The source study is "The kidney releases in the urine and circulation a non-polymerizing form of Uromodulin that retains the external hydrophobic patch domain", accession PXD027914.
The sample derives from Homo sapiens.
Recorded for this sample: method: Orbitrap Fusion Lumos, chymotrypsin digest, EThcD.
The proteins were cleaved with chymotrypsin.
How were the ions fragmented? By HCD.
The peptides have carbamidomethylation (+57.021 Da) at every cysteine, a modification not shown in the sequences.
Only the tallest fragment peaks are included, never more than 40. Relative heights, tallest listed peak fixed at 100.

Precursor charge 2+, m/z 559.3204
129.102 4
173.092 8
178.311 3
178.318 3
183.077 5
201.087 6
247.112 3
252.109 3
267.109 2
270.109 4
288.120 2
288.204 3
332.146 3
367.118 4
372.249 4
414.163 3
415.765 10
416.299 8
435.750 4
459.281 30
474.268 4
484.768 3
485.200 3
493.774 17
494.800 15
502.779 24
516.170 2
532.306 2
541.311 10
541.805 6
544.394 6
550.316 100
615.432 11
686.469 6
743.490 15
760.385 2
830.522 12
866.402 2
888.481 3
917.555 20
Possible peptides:
#1 EASSGAAKKRL (0.99)
Chemical formula: C46H84N16O16
Calculated mass: 1116.6251 Da
Error: +1.0 ppm
Bond coverage: 10 of 10
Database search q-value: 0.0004
Source protein: Collagen alpha-1(VI) chain (COL6A1, P12109)
Position in protein: 929-939
Termini: one end was not made by the enzyme
Interpreted peaks: 173.092 is a2, 183.077 is b2-H2O, 201.087 is b2, 270.109 is b3-H2O, 288.120 is b3, 288.204 is y2, 372.249 is y7++, 414.163 is b5-H2O, 415.765 is y8++, 416.299 is y3, 459.281 is y9++, 484.768 is b10-H2O++, 485.200 is b6-H2O, 493.774 is b10++, 494.800 is y10++, 544.394 is y4, 550.316 is prec-H2O++, 615.432 is y5, 686.469 is y6, 743.490 is y7, 830.522 is y8, 917.555 is y9